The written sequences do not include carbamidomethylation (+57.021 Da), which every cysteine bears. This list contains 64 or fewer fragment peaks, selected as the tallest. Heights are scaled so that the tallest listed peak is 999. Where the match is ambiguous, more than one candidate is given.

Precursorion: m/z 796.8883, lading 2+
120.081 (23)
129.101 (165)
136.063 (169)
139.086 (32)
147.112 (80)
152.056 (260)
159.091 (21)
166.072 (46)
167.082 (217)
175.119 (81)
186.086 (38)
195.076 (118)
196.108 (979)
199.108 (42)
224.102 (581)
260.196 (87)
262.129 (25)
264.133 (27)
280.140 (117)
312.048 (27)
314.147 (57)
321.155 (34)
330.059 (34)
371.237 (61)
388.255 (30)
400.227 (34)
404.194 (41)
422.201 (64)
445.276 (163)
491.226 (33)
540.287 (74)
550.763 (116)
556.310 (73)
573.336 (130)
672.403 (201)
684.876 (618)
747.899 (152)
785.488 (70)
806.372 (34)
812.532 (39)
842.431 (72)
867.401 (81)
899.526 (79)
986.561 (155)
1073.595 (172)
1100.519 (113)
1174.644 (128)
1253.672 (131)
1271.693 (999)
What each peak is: y1 147.112, y2 260.196, y3 388.255, y4 445.276, y5 573.336, y6 672.403, y7 785.488, y8 899.526, y9 986.561, y10 1073.595, y11 1174.644, y12 1271.693, y13 2+ 684.876, y1-H2O 129.101, y5-NH3 556.310, y12-H2O 1253.672, b3-H3PO4 224.102, b4-H3PO4 321.155, b5-H3PO4 422.201, prec-H3PO4 2+ 747.899, int QG 186.086, int PT 199.108, int QGQ 314.147
Plausible peptides:
- GS[+79.9663]PPTSSNIVQGQIK: high
Modifications: phosphorylation on S2; Calculated mass: 1591.7607 Da; Explained intensity: 60%; Order taken from the database: G1-S2

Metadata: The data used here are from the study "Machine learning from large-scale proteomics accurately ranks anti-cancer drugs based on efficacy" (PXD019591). The origin of the sample is Homo sapiens. The sample: material: cancer cell line. Digestion of the proteins employed trypsin. Source instrument: Q Exactive Plus.